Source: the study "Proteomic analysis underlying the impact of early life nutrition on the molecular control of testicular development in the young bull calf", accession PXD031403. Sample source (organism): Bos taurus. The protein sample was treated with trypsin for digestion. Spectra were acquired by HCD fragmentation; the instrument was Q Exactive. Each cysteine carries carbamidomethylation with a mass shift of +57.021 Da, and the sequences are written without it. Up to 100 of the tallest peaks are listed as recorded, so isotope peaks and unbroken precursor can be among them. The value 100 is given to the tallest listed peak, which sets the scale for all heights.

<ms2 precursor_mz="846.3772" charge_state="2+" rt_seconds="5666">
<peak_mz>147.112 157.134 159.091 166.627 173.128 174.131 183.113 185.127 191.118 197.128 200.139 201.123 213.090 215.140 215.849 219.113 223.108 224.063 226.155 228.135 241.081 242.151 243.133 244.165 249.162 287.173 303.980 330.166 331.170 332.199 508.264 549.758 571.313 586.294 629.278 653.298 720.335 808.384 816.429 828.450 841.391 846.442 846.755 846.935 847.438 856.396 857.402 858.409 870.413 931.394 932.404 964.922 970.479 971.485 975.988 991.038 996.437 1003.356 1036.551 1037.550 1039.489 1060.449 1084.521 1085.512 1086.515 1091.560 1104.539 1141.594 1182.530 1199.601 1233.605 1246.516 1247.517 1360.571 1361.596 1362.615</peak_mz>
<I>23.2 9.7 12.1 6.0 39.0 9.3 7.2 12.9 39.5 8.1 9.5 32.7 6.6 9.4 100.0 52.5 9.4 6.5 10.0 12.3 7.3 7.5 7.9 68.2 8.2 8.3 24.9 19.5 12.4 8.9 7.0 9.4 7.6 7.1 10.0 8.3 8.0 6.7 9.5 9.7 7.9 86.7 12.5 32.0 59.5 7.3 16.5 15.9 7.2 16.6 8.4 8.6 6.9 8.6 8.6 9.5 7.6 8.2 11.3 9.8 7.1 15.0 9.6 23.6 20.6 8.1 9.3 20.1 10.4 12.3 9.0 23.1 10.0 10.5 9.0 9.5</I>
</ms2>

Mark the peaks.
- y1 +K, 147.112
- y2 +P, 244.165
- y5 +M[Oxidation]FD, 653.298
- y7 +FM, 931.394
- y8 +E, 1060.449
- y10 +GE, 1246.516
- y11 +N, 1360.571
- b2 +FA, 219.113
- b3 +L, 332.199
- y2-H2O, 226.155
- y6-CH4SO, 720.335
- a2, 191.118
- y7 iso1, 932.404
- y10 iso1, 1247.517

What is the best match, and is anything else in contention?
FALNGEEFMM[Oxidation]FDPK (95%)

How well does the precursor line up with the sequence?
From the calculated m/z, 846.3758, an error of +1.6 ppm follows.

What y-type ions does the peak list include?
y1, y2, y5, y7, y8, y10 and y11.

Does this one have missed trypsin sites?
Missed cleavages: none.

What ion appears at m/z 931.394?
The ion y7 gives the peak at m/z 931.394; it corresponds to the last 7 residues (FMMFDPK), charge 1+.